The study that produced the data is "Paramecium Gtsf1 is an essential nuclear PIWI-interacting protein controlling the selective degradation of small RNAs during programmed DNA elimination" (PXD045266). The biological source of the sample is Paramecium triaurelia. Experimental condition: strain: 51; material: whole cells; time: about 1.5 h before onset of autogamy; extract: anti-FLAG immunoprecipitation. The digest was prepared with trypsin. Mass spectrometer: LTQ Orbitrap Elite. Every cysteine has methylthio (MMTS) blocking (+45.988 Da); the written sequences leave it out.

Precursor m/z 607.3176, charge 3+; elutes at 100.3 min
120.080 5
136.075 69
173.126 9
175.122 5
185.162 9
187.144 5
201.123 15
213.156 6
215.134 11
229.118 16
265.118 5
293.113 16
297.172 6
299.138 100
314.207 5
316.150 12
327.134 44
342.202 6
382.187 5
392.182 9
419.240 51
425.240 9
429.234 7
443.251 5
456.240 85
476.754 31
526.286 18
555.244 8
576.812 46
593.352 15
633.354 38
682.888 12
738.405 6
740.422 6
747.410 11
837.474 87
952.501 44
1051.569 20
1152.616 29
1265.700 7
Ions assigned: {"299.138": "a2", "837.474": "y7", "136.075": "immonium Y", "419.240": "y7++", "576.812": "y10++", "952.501": "y8", "327.134": "b2", "633.354": "y11++", "476.754": "y8++", "1152.616": "y10", "1051.569": "y9", "526.286": "y9++", "293.113": "int. YE", "229.118": "int. EV", "201.123": "int. TV", "593.352": "y5", "682.888": "y12++", "316.150": "int. TVD", "747.410": "y13++", "392.182": "int. YEV", "555.244": "b4", "429.234": "int. ITVD", "1265.700": "y11", "740.422": "y6", "342.202": "int. EVI", "738.405": "y13-H2O++", "314.207": "int. VIT", "120.080": "immonium F", "265.118": "int. YE-CO", "443.251": "int. EVIT", "382.187": "int. PFH"}
Best candidate: YYEVITVDPFHPAIR, 0.99
Formula: C87H126N20O23
Calculated monoisotopic mass: 1818.9305 Da
Explained intensity: 84%
Bonds covered: 9 of 14
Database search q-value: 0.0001
Measured neutral mass: 1818.931 Da
Order taken from the database: H11-R15